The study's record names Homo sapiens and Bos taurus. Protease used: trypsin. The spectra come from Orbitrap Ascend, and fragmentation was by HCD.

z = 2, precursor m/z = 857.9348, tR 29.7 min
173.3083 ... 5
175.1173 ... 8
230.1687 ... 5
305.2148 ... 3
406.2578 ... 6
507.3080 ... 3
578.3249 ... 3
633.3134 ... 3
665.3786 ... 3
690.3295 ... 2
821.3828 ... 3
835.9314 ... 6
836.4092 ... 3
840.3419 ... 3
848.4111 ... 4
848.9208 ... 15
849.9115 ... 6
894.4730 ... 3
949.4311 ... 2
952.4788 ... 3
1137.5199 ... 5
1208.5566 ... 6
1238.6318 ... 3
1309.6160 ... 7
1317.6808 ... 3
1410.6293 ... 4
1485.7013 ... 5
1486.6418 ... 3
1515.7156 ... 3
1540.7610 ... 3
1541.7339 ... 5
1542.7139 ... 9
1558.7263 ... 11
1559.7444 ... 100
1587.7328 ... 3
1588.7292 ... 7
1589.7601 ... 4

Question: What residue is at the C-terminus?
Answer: That is arginine (R).

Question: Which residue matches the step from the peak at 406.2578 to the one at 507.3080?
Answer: The gap is 101.0502, which matches threonine (T), residue mass 101.0477.

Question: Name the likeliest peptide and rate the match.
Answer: (tmtpro)-TTASTQMNVQSSR [very high, 99%]

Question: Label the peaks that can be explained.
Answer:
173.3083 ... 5 [?]
175.1173 ... 8 [y1]
230.1687 ... 5 [?]
305.2148 ... 3 [?]
406.2578 ... 6 [b1]
507.3080 ... 3 [b2]
578.3249 ... 3 [?]
633.3134 ... 3 [?]
665.3786 ... 3 [b4]
690.3295 ... 2 [?]
821.3828 ... 3 [y7]
835.9314 ... 6 [?]
836.4092 ... 3 [?]
840.3419 ... 3 [?]
848.4111 ... 4 [?]
848.9208 ... 15 [precursor-18^2]
849.9115 ... 6 [?]
894.4730 ... 3 [b6]
949.4311 ... 2 [y8]
952.4788 ... 3 [?]
1137.5199 ... 5 [y10]
1208.5566 ... 6 [y11]
1238.6318 ... 3 [b9]
1309.6160 ... 7 [y12]
1317.6808 ... 3 [?]
1410.6293 ... 4 [?]
1485.7013 ... 5 [?]
1486.6418 ... 3 [?]
1515.7156 ... 3 [?]
1540.7610 ... 3 [b12]
1541.7339 ... 5 [?]
1542.7139 ... 9 [?]
1558.7263 ... 11 [?]
1559.7444 ... 100 [?]
1587.7328 ... 3 [?]
1588.7292 ... 7 [?]
1589.7601 ... 4 [?]

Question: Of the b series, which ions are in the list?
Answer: b1, b2, b4, b6, b9 and b12.